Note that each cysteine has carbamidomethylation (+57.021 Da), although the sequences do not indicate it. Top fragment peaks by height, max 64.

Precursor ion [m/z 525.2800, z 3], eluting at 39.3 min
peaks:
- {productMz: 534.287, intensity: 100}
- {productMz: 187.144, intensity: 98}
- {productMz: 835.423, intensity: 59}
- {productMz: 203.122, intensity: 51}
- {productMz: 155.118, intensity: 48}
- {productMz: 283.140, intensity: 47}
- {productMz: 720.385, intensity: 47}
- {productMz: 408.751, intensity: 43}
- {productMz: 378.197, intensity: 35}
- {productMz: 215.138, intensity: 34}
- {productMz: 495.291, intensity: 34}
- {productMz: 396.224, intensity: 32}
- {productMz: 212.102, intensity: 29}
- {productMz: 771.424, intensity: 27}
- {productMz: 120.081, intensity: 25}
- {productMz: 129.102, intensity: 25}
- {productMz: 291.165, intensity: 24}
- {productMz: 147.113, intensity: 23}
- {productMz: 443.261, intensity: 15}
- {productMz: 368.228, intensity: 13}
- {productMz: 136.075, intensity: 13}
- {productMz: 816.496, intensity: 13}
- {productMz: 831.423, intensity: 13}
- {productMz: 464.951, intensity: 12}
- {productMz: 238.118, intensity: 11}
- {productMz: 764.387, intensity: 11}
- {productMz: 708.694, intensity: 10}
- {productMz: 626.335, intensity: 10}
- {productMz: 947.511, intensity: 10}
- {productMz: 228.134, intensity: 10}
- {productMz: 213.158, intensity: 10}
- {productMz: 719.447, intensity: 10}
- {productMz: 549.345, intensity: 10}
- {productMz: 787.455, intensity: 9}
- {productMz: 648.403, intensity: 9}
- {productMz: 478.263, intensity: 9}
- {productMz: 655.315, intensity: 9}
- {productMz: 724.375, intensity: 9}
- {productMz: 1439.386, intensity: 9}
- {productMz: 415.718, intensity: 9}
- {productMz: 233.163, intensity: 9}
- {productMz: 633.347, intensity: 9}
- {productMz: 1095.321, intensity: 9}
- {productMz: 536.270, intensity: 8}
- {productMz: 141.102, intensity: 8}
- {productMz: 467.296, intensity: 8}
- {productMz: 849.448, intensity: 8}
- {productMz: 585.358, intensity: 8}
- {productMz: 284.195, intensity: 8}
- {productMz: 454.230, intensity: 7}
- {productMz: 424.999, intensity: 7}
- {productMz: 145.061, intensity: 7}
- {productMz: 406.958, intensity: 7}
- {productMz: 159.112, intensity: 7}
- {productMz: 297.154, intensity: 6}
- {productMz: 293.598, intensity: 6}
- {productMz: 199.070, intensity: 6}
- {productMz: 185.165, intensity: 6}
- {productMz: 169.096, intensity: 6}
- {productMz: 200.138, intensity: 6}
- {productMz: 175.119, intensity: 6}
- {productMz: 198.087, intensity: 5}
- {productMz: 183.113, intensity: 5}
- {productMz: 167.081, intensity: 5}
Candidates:
* VMPN(+0.98)AIVQSVGVSSGK 65%
* VMPNAIVQ(+0.98)SVGVSSGK 20%
Species: Homo sapiens
Explained peaks for the first candidate:
m/z 534.287: y(6)+
m/z 203.122: a(2)+
m/z 720.385: y(8)+
m/z 378.197: y(4)+
m/z 129.102: y(1)-H2O+
m/z 291.165: y(3)+
m/z 147.113: y(1)+
m/z 831.423: y(9)-NH3+
m/z 947.511: y(10)+
m/z 415.718: y(9)-H2O++
m/z 633.347: y(7)+
m/z 284.195: internal-AIV

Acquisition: Species of origin: Homo sapiens. Cleavage enzyme: trypsin. Ion dissociation was performed by HCD.